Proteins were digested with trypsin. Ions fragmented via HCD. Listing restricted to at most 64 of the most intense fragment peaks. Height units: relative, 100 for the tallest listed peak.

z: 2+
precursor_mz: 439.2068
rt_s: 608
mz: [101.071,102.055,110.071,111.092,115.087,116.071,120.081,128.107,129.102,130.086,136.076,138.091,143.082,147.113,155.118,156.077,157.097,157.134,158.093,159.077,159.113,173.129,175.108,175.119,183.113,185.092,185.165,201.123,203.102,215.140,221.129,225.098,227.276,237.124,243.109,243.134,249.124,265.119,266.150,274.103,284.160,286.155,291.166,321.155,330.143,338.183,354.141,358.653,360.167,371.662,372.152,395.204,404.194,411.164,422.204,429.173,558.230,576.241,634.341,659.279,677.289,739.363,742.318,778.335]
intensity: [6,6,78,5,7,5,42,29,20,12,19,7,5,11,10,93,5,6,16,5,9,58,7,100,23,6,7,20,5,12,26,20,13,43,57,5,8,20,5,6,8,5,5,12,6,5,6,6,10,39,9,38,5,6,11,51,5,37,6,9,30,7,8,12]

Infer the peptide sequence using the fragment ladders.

Precursor m/z 439.2068 at 2+ works out to 876.399 Da neutral mass.

y ladder from the C-terminus, baseline water + proton = 19.018:
y1 156.077: +137.059 = H
y2 243.109: +87.032 = S
y3 372.152: +129.043 = E
y4 429.173: +57.021 = G
y5 576.241: +147.068 = F
y6 677.289: +101.048 = T
y7 778.335: +101.046 = T
MH+ minus the last y ion: 99.07 = V

The spectrum is assigned to VTTFGESH, calculated mass 876.398 Da.

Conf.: firm
Matched peaks: 156.077 is y1, 110.071 is Imm-H, 173.129 is a2, 243.109 is y2, 429.173 is y4, 120.081 is Imm-F, 576.241 is y5, 677.289 is y6, 221.129 is int TF-CO, 183.113 is b2-H2O, 201.123 is b2, 225.098 is y2-H2O, 778.335 is y7, 659.279 is y6-H2O, 372.152 is y3, 284.160 is b3-H2O, 249.124 is int TF, 175.108 is int TT-CO, 354.141 is y3-H2O, 185.092 is int TT-H2O, 411.164 is y4-H2O, 102.055 is Imm-E, 274.103 is int GES, 330.143 is y6-H2O^2+, 558.230 is y5-H2O, 203.102 is int TT